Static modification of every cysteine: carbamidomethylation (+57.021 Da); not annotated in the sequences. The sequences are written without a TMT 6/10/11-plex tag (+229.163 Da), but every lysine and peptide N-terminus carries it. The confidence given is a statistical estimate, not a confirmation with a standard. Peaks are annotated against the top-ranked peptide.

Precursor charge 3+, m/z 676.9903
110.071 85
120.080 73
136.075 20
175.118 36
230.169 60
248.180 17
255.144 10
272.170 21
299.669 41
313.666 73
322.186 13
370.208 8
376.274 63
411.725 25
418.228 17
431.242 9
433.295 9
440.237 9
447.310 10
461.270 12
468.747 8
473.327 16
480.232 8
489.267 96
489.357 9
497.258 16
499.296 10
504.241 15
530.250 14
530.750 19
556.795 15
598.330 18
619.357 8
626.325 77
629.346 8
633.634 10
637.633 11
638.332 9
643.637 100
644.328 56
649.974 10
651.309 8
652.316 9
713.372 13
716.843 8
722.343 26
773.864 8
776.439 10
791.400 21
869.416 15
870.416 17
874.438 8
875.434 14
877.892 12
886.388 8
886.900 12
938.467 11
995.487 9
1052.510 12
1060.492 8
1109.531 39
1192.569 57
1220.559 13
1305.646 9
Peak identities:
175.118	y1 +R
272.170	y2 +P
499.296	y4 +NI
791.400	y6 +YE
938.467	y7 +F
995.487	y8 +G
1052.510	y9 +G
1109.531	y10 +G
418.228	b2 +GM
489.267	b3 +A
626.325	b4 +H
313.666	b4²⁺
370.208	b5²⁺ +I
255.144	y2-NH3
1192.569	y11-H3PO4
1305.646	y12-H3PO4
411.725	b6-H3PO4²⁺
440.237	b7-H3PO4²⁺
468.747	b8-H3PO4²⁺
497.258	b9-H3PO4²⁺
716.843	b12-H3PO4²⁺
773.864	b13-H3PO4²⁺
461.270	a3
598.330	a4
644.328	p-H3PO4³⁺
322.186	internal AHI
110.071	imm H
120.080	imm F
136.075	imm Y
230.169	whole tag
Potential peptides:
  GMAHIT(+79.97)GGGFYENIPR	firm, 99%
Modifications: phosphorylation on T6
Monoisotopic mass: 2027.9491 Da
Share of listed intensity explained: 62%
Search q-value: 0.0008
Protein's organism: Clostridium acetobutylicum
Precursor neutral mass: 2027.949 Da
Order taken from the database: G1-M2, Y11-E12, N13-I14

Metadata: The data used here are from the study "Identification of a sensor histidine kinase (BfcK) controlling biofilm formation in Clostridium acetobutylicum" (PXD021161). Biological source: Clostridium acetobutylicum. Recorded for this sample: medium: P2 fermentation medium. Enzymatic digestion was performed using trypsin. Acquired on Q Exactive with HCD.